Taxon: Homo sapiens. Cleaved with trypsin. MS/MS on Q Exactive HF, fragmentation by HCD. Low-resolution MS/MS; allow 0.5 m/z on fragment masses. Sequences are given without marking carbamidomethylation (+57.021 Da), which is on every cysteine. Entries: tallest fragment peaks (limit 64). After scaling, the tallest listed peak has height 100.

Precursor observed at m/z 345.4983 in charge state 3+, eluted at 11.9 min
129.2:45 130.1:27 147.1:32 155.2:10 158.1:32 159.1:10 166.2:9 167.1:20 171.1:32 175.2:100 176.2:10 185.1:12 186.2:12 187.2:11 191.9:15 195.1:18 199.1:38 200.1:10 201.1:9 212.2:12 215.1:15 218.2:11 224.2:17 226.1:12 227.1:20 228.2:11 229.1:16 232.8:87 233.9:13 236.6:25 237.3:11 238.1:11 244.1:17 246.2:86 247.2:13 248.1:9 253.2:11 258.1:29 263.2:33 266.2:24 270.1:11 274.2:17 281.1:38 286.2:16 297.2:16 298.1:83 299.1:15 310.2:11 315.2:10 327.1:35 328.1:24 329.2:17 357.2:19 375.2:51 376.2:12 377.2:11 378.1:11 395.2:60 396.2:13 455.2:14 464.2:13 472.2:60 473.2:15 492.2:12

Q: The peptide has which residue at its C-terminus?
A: Arginine (R).

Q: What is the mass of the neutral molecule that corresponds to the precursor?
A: The expression (m/z − 1.00728) × 3 evaluates to 1033.473 Da.

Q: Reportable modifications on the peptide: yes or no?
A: Modifications to report: none.

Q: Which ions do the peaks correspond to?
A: [(175.2, "y1"), (236.6, "y4²⁺"), (246.2, "y2"), (270.1, "a2"), (298.1, "b2"), (357.2, "y3-H2O"), (375.2, "y3"), (376.2, "y3 M+1"), (395.2, "b3 or b7²⁺"), (472.2, "y4"), (473.2, "y4 M+1"), (492.2, "b4")]

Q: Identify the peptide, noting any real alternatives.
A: CHPPAPEAR
P(correct): 99%
Runners-up: none found

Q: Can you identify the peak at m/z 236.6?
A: Peak at m/z 236.6, assigned y4²⁺: the last 4 residues (PEAR), charge 2+.

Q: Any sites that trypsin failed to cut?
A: None.